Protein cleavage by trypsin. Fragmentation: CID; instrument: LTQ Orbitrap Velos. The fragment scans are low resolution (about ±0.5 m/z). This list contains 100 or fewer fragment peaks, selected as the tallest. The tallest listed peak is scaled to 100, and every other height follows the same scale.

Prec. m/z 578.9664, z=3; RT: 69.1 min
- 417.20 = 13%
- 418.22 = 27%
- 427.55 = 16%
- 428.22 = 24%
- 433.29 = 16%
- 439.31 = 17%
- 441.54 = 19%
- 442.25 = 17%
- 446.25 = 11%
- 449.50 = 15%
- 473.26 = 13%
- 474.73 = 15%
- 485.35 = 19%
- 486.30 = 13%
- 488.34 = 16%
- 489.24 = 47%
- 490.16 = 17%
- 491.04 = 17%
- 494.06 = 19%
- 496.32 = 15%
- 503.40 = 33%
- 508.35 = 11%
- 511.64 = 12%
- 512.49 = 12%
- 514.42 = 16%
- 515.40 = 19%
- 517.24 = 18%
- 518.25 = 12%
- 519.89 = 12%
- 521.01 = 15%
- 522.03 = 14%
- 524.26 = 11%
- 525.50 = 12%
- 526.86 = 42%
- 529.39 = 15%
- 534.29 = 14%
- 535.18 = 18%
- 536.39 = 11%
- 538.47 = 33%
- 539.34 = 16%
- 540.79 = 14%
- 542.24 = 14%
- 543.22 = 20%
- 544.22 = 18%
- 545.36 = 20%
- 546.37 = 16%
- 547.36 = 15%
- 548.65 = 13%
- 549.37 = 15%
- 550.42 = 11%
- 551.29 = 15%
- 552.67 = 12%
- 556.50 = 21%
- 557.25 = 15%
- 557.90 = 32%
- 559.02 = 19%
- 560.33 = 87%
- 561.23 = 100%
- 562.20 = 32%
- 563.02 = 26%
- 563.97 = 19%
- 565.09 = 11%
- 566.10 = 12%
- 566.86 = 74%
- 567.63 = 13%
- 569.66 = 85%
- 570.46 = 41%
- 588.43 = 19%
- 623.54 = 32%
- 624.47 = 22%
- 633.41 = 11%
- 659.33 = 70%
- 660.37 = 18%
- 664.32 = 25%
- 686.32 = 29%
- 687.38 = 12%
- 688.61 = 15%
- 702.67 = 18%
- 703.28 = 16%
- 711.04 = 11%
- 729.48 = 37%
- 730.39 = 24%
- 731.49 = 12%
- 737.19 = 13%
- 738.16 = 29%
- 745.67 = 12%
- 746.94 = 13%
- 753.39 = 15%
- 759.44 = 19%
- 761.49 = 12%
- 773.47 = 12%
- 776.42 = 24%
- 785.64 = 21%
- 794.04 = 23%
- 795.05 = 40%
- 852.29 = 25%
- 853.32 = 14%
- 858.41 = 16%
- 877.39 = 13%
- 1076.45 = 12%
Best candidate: ETQGEALEFAVAASALK
Confidence: high
Also possible: none found
PTMs: none
Calculated monoisotopic mass: 1733.8836 Da
Precursor error: -3.6 ppm
Share of listed intensity explained: 24%
Backbone bonds with an ion: 7 of 16
Order not fixed by the main ion series: E1-E8, S14-L16
Fragment ions: y4 (418.22), y5 (489.24), y6 (560.33), y7 (659.33), y9 (877.39), y9++ (439.31), b8 (858.41), b9++ (503.40), b10 (1076.45), b10++ (538.47), b11++ (588.43), b12++ (623.54), b16++ (795.05), y6-H2O (542.24), b15-H2O++ or b7 (729.48), y5 isotope (490.16)